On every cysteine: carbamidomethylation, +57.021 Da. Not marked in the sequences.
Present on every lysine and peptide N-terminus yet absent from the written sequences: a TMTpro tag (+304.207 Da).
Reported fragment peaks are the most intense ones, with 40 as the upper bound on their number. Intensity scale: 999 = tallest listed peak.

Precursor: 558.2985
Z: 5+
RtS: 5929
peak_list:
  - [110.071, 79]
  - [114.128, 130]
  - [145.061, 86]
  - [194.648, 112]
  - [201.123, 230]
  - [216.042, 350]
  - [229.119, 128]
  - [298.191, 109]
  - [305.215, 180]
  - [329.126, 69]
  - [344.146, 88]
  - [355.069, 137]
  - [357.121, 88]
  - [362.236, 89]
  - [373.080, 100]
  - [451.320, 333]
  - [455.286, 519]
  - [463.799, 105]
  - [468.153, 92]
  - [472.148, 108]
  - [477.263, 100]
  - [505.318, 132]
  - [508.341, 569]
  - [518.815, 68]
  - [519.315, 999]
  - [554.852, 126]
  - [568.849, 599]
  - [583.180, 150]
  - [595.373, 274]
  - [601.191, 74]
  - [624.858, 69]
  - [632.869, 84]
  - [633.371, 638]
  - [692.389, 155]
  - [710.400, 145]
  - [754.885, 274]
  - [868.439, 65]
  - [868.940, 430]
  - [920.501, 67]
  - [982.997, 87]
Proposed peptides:
1. GDKQVEY(ph)LDLDLDSGK	0.99
PTMs: phosphorylation on Y7 | Chemical formula: C101[13C]21H199N22[15N]6O42P | Calculated monoisotopic mass: 2786.4561 Da | Error: +0.0 ppm | Share of listed intensity explained: 86% | Backbone bonds with an ion: 13 of 15 | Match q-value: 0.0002 | Protein match: GRB2-associated-binding protein 1 (GAB1, Q13480) | Residues: 621-636 | Precursor neutral mass: 2786.456 Da | Order not shown by the fragments: L8-D9, L10-D11
Annotation: 451.32 [y1]; 508.34 [y2]; 595.37 [y3]; 298.19 [y3 2+]; 710.40 [y4]; 362.24 [b1]; 477.26 [b2]; 455.29 [b3 2+]; 519.32 [b4 2+]; 568.85 [b5 2+]; 633.37 [b6 2+]; 754.89 [b7 2+]; 868.94 [b9 2+]; 983.00 [b11 2+]; 692.39 [y4-H2O]; 920.50 [y6-H2O]; 624.86 [b6-NH3 2+]; 145.06 [int SG]; 201.12 [int VE-CO]; 229.12 [int VE]; 329.13 [int Y(ph)L-CO]; 344.15 [int DLD]; 355.07 [int EY(ph)-H2O]; 357.12 [int Y(ph)L]; 373.08 [int EY(ph)]; 472.15 [int VEY(ph)]; 601.19 [int EY(ph)LD]; 216.04 [immonium Y(ph)]; 305.22 [cleaved tag]

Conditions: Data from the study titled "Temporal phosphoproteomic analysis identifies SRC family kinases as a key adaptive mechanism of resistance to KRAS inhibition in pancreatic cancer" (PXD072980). Biological source: Homo sapiens. Recorded for this sample: strain: Panc 04.03; material: pancreatic cancer cells. Protease: trypsin. The mass spectrometer used was Orbitrap Exploris 480, with HCD as the fragmentation method.